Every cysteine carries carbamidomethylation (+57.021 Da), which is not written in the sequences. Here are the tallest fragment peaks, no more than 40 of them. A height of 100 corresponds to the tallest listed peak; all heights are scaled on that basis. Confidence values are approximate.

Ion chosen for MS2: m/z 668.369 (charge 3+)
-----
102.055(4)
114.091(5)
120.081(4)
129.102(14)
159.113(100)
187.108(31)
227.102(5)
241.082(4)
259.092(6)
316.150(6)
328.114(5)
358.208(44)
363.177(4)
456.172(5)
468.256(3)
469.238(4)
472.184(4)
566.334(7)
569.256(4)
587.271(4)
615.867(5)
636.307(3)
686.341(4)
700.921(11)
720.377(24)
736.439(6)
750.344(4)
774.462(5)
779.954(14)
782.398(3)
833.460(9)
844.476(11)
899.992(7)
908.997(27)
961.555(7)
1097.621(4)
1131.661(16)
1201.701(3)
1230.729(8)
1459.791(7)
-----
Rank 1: SVEESAGLVGLKLPHQPGGK, confident, 99%
Modifications: none | Chemical formula: C88H147N25O28 | Theoretical neutral mass: 2002.0847 Da | Matched intensity: 83% | Cleavages seen: 11 of 19 | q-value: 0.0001 | Species: Homo sapiens | Residues whose order the peaks leave open: S1-V2, G7-L8, G10-L11, P14-Q16, P17-K20
What each peak is: 358.208 y4, 720.377 y7 +PHQ, 833.460 y8 +L, 961.555 y9 +K, 1131.661 y11 +GL, 566.334 y11 2+, 1230.729 y12 +V, 615.867 y12 2+, 700.921 y14 2+ +GL, 736.439 y15 2+ +A, 779.954 y16 2+ +S, 844.476 y17 2+ +E, 908.997 y18 2+ +E, 187.108 b2 +SV, 316.150 b3 +E, 129.102 y1-H2O, 469.238 y5-NH3, 899.992 y18-H2O 2+, 159.113 a2, 241.082 internal-EE-H2O, 259.092 internal-EE, 363.177 internal-PHQ, 102.055 imm E

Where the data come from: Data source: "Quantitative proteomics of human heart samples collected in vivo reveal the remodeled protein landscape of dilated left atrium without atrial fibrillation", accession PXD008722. The sample material stems from Homo sapiens. Sample details: material: right atrium biopsy; clinical group: mitral valve regurgitation; fraction: 2. The protease here was trypsin. Mass spectrometer: Q Exactive. Fragmentation method: HCD.